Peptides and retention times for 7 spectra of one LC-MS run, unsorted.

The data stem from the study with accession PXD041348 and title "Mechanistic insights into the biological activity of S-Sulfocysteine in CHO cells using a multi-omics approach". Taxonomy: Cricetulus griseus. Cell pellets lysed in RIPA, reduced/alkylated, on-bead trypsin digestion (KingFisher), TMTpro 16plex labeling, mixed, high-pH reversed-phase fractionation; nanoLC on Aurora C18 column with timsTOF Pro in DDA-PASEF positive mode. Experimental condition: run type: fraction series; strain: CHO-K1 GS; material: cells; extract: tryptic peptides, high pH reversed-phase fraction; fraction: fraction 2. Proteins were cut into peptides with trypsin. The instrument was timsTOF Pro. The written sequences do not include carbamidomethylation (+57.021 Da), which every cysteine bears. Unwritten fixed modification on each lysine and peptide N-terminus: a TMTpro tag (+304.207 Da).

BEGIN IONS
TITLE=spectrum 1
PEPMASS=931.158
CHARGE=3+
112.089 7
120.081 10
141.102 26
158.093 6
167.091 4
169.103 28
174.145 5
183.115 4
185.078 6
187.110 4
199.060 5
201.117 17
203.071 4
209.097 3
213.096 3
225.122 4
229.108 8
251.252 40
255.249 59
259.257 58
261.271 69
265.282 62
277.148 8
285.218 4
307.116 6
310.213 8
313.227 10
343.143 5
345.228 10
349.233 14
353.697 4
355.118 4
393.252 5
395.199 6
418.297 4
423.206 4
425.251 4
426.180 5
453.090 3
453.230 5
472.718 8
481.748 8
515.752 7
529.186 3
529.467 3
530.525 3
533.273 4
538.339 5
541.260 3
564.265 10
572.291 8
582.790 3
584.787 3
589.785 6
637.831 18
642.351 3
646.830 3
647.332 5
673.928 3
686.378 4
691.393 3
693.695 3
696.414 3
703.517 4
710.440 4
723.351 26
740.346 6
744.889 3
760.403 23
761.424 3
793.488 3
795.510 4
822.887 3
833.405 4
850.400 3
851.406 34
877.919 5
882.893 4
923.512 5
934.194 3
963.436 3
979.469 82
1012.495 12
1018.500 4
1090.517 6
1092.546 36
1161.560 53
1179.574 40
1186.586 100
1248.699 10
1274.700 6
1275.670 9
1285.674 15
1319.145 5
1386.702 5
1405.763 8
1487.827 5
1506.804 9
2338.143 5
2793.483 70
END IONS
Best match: TDSDQQISILTVPAEEPGNFAVR
P(correct): 0.99
Other contenders: none
Peaks accounted for: imm(R-NH3) at 112.089; imm(F) at 120.081; y1-NH3 at 158.093; y3 at 345.228; y11-H2O²⁺ at 584.787; b4 at 723.351; y7 at 760.403; b5-H2O at 833.405; b5 at 851.406; b6 at 979.469; y9 at 1018.500; b7 at 1092.546; b8-H2O at 1161.560; b8 at 1179.574; y11 at 1186.586; y12 at 1285.674; y13 at 1386.702; b10 at 1405.763; b11 at 1506.804
Retention time: 138.9 min

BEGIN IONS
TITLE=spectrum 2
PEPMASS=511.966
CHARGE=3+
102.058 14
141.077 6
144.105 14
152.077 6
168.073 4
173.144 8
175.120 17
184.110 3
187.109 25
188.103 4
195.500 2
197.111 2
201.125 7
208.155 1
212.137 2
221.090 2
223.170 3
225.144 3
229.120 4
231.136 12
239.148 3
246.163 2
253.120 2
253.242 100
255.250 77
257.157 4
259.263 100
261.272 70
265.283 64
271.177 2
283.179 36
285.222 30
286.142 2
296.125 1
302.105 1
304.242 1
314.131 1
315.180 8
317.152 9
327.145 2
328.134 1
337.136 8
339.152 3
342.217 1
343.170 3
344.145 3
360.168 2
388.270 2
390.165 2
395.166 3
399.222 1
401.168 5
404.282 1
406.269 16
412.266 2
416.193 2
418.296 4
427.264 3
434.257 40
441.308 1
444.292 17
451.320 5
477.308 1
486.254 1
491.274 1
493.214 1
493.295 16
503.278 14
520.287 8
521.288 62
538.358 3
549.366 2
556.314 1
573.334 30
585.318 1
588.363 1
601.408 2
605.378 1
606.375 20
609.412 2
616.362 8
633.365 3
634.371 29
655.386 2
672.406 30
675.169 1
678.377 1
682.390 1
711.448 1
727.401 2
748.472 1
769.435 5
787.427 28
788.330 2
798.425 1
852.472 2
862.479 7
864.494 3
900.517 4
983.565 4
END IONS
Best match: ESIIDVEGIVR
P(correct): 0.99
Other contenders: none
Peaks accounted for: y1 at 175.120; y2-NH3 at 257.157; int(DVE) at 344.145; int(VEGI) at 399.222; int(DVEG) at 401.168; y4-NH3 at 427.264; b1 at 434.257; y4 at 444.292; a2 at 493.295; b2-H2O at 503.278; b2 at 521.288; y5-NH3 at 556.314; y5 at 573.334; a3 at 606.375; b3-H2O at 616.362; b3 at 634.371; y6-NH3 at 655.386; y6 at 672.406; y7 at 787.427; b5 at 862.479; y8 at 900.517
Retention time: 125.2 min

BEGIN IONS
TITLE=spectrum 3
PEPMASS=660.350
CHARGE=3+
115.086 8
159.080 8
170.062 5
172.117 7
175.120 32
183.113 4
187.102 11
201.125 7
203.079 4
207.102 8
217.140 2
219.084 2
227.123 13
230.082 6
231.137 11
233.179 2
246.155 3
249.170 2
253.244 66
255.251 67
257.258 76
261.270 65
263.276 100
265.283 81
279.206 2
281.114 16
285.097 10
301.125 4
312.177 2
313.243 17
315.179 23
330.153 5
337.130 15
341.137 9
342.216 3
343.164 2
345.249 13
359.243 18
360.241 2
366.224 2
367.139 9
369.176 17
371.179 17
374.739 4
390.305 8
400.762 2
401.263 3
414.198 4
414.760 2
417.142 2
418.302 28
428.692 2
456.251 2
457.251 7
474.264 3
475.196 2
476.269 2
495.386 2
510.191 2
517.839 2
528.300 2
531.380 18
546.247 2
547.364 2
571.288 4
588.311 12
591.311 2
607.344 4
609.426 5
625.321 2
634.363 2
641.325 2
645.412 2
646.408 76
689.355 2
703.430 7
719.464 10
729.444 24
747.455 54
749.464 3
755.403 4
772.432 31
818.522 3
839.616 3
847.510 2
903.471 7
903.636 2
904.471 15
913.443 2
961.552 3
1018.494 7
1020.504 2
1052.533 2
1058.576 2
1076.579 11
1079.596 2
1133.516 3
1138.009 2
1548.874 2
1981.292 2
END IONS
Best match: LLDTVDDMLANDIAR
P(correct): 0.99
Other contenders: none
Peaks accounted for: y1 at 175.120; y2 at 246.155; y3-NH3 at 342.216; int(NDI) at 343.164; y3 at 359.243; a1 at 390.305; int(LAND) at 414.198; b1 at 418.302; y4-H2O at 456.251; y4 at 474.264; b2 at 531.380; y5-NH3 at 571.288; y5 at 588.311; y6-H2O at 641.325; b3 at 646.408; a4 at 719.464; b4-H2O at 729.444; b4 at 747.455; y7-NH3 at 755.403; y7 at 772.432; y8 at 903.471; b6 at 961.552; y9 at 1018.494; b7-H2O at 1058.576; b7 at 1076.579; y10 at 1133.516
Retention time: 170.3 min

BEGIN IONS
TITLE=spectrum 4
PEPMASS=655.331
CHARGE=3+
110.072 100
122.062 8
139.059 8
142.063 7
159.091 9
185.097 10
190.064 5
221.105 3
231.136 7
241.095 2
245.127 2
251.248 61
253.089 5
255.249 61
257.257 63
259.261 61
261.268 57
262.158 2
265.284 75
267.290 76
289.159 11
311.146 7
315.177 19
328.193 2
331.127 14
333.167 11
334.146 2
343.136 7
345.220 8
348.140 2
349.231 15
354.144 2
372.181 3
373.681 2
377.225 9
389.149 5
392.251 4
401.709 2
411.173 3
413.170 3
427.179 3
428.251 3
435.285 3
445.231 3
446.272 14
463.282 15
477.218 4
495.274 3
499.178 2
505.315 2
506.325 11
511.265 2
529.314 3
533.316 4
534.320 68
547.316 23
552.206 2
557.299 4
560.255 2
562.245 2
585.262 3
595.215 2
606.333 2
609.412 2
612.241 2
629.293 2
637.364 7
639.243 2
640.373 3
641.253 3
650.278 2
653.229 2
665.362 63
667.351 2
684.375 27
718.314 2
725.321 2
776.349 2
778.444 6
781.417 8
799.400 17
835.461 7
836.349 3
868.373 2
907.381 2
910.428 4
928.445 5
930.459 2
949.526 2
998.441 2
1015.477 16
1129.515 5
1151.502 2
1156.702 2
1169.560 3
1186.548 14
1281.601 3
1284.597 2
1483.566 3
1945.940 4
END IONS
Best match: SAAMLGNSEDHTALSR
P(correct): 0.99
Other contenders: none
Peaks accounted for: imm(H) at 110.072; y2-NH3 at 245.127; b1 at 392.251; a2 at 435.285; y4 at 446.272; b2 at 463.282; a3 at 506.325; y5-H2O at 529.314; b3 at 534.320; y5 at 547.316; y11-NH3²⁺ at 585.262; a4 at 637.364; b4 at 665.362; y6-NH3 at 667.351; y6 at 684.375; b5 at 778.444; y7 at 799.400; b6 at 835.461; y8-H2O at 910.428; y8 at 928.445; b7 at 949.526; y9-NH3 at 998.441; y9 at 1015.477; y10 at 1129.515; y11 at 1186.548; y12-H2O at 1281.601
Retention time: 70.0 min

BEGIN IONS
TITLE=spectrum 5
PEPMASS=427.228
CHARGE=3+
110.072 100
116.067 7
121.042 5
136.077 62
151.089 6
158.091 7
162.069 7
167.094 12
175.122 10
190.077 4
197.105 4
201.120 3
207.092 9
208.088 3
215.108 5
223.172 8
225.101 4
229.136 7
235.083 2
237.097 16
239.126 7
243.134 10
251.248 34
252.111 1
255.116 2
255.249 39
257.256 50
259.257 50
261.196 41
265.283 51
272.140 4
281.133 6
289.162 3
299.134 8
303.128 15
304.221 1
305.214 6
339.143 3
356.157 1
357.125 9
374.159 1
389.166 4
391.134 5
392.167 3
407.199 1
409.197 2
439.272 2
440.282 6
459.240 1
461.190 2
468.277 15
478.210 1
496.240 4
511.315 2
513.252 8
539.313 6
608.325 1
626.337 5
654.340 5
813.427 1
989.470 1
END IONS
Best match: YADLSHNR
P(correct): 0.99
Other contenders: none
Peaks accounted for: imm(H) at 110.072; imm(Y) at 136.077; y1-NH3 at 158.091; y2 at 289.162; whole tag at 305.214; int(SHN) at 339.143; y3-NH3 at 409.197; a1 at 440.282; b1 at 468.277; a2 at 511.315; y4 at 513.252; b2 at 539.313; y5-H2O at 608.325; y5 at 626.337; b3 at 654.340
Retention time: 42.7 min

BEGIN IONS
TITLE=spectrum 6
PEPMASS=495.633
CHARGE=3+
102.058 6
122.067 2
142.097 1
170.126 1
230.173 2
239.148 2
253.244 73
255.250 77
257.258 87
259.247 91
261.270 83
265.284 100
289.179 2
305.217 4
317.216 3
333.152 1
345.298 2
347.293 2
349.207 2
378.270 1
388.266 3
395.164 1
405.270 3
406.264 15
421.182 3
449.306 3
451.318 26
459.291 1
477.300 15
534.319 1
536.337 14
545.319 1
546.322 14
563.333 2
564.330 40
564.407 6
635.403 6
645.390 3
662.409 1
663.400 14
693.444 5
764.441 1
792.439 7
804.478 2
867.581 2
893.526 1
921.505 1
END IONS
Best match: TASVEEIK
P(correct): 0.99
Other contenders: none
Peaks accounted for: a1 at 378.270; b1 at 406.264; a2 at 449.306; y1 at 451.318; b2-H2O at 459.291; b2 at 477.300; a3 at 536.337; b3-H2O at 546.322; b3 at 564.330; y2 at 564.407; a4 at 635.403; b4-H2O at 645.390; b4 at 663.400; y3 at 693.444; b5 at 792.439; y4-H2O at 804.478
Retention time: 81.4 min

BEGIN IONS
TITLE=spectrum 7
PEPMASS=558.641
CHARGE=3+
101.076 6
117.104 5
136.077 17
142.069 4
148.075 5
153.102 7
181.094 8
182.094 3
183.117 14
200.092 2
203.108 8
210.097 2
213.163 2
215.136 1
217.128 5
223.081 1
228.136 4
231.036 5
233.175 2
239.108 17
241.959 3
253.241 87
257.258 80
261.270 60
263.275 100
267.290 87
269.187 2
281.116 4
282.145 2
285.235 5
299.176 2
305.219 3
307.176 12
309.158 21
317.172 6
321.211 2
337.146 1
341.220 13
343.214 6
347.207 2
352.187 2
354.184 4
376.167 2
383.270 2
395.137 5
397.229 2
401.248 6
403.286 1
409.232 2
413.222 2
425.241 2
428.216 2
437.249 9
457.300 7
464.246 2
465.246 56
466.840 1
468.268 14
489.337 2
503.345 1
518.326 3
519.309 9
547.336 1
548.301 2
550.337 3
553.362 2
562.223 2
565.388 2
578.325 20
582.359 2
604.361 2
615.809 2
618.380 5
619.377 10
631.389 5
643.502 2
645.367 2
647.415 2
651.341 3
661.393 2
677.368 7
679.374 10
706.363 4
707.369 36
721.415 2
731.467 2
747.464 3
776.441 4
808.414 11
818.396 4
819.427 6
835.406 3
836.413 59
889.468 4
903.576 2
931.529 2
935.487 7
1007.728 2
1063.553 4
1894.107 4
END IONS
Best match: CLEEVQALPTPL
P(correct): 0.95
Other contenders: none
Peaks accounted for: int(EVQA) at 428.216; a1 at 437.249; b1 at 465.246; a2 at 550.337; b2 at 578.325; a3 at 679.374; b3 at 707.369; y7-H2O at 721.415; a4 at 808.414; b4-H2O at 818.396; b4 at 836.413; b5 at 935.487; b6 at 1063.553
Retention time: 147.4 min